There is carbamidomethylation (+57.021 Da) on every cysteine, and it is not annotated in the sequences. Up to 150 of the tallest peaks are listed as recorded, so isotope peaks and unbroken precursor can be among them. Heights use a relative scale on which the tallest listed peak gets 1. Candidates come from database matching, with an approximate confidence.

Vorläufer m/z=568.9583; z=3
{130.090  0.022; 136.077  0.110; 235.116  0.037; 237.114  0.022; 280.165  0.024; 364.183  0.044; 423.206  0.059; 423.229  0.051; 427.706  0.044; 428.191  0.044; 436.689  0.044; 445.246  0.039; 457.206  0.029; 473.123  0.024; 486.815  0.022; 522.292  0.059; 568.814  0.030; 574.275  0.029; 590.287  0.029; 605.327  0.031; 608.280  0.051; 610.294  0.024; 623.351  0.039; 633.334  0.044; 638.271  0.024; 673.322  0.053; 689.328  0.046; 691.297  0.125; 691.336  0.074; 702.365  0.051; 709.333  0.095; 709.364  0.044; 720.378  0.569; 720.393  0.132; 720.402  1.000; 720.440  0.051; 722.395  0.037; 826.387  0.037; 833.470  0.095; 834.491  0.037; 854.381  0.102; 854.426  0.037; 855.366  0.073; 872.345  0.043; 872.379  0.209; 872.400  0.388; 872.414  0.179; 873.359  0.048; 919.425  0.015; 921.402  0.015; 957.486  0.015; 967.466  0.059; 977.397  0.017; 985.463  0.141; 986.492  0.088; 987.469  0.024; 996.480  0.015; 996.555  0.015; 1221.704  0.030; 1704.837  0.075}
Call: HPFPETYIPTVFEK
Confidence: 99%
Theoretical neutral mass: 1703.8559 Da | Precursor error: -1.7 ppm | Bond coverage: 8 of 13 | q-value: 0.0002 | Order taken from the database: H1-P2, F3-E5, F12-K14
Annotated peaks:
  136.077 Y immonium
  235.116 b2
  364.183 b3-H2O
  423.229 y3
  445.246 int. PTVF
  522.292 y4
  605.327 y5-H2O
  608.280 b5
  623.351 y5
  709.333 b6
  720.393 y6
  833.470 y7
  854.381 b7-H2O
  872.400 b7
  957.486 a8
  967.466 b8-H2O
  985.463 b8
  996.555 y8

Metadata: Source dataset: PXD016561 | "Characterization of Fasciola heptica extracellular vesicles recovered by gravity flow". Derived from Fasciola hepatica. Cleavage enzyme: trypsin.